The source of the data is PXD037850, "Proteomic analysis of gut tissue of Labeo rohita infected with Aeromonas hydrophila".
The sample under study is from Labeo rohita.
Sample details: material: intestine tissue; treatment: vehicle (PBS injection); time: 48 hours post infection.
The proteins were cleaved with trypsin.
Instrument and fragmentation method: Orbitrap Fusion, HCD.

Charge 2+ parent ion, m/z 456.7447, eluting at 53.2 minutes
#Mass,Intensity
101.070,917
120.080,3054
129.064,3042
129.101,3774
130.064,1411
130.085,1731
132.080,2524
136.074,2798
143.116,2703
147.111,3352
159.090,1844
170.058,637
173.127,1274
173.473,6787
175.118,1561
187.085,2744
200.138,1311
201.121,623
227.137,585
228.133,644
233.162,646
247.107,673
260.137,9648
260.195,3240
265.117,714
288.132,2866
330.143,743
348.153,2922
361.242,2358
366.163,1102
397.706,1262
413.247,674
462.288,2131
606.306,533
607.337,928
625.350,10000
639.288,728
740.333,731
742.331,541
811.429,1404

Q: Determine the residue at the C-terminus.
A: Lysine [K].

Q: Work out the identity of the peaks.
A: 147.111 y1 +K; 260.195 y2 +L; 361.242 y3 +T; 462.288 y4 +T; 625.350 y5 +Y; 811.429 y6 +W; 288.132 b2 +TW; 129.101 y1-H2O; 130.085 y1-NH3; 607.337 y5-H2O; 397.706 y6-NH3^2; 260.137 a2; 247.107 int. YT-H2O; 265.117 int. YT; 348.153 int. YTT-H2O; 366.163 int. YTT; 136.074 immonium Y; 159.090 immonium W

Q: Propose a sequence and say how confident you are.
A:
- TWYTTLK (very high)

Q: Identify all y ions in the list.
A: y1, y2, y3, y4, y5 and y6.

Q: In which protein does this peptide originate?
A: Translocator (ROHU_013224, A0A498LB99), residues 42 to 48; it is shared, with other genes numbering 1.

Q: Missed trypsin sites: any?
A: No missed sites.